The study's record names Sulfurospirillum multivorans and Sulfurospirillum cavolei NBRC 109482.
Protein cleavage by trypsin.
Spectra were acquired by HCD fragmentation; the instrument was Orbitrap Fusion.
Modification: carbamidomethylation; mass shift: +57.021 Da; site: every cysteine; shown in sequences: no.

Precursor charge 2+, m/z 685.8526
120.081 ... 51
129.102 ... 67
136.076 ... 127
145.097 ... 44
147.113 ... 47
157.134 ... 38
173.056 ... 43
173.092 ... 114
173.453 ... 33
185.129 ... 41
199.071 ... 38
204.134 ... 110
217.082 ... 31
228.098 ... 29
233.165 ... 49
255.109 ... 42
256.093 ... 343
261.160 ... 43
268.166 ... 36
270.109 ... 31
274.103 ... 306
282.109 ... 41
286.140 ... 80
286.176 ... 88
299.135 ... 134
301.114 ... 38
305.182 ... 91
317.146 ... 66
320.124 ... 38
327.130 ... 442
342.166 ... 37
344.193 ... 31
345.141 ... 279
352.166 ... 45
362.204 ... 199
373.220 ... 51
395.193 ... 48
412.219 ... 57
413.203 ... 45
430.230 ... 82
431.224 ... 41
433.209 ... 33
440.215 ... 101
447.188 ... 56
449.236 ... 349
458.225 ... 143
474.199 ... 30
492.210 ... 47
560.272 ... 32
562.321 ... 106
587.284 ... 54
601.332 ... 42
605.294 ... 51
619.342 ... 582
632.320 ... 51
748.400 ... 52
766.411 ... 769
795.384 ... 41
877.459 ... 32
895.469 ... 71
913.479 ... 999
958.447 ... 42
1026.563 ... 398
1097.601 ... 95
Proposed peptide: GDTALFFGLSGTGK (confidence 99%)
PTMs: none
Error: +2.1 ppm
Measured neutral mass: 1369.691 Da
Stretches of unproven order: G1-D2
Ion assignments: 147.113 is y1 | 204.134 is y2 | 305.182 is y3 | 362.204 is y4 | 449.236 is y5 | 562.321 is y6 | 619.342 is y7 | 766.411 is y8 | 913.479 is y9 | 1026.563 is y10 | 1097.601 is y11 | 173.056 is b2 | 274.103 is b3 | 345.141 is b4 | 458.225 is b5 | 605.294 is b6 | 129.102 is y1-H2O | 344.193 is y4-H2O | 431.224 is y5-H2O | 601.332 is y7-H2O | 748.400 is y8-H2O | 895.469 is y9-H2O | 256.093 is b3-H2O | 327.130 is b4-H2O | 440.215 is b5-H2O | 587.284 is b6-H2O | 317.146 is a4 | 430.230 is a5 | 145.097 is int TA-CO | 157.134 is int AL-CO | 173.092 is int TA | 185.129 is int AL | 199.071 is int DT-H2O | 217.082 is int DT | 233.165 is int LF-CO | 261.160 is int LF | 268.166 is int TAL-H2O | 286.176 is int TAL | 352.166 is int FFG | 120.081 is imm. F